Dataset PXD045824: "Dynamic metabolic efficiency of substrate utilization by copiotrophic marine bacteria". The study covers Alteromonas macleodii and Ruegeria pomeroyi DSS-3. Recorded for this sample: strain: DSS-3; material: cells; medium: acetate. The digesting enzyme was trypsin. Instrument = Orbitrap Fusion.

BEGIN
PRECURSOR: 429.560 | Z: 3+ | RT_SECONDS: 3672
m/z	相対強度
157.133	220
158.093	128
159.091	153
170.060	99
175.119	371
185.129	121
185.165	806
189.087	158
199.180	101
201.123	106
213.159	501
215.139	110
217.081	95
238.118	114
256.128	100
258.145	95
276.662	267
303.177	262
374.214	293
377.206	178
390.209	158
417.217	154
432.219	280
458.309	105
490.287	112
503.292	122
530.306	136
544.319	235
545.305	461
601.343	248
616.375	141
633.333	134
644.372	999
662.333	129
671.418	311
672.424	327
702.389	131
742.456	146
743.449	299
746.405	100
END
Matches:
#1 SEPASISAGIAQR | secure
Share of listed intensity explained: 19%
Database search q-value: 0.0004
Matched peaks: 175.12 (y1); 303.18 (y2); 374.21 (y3); 544.32 (y5); 702.39 (y7); 217.08 (b2); 158.09 (y1-17); 189.09 (a2)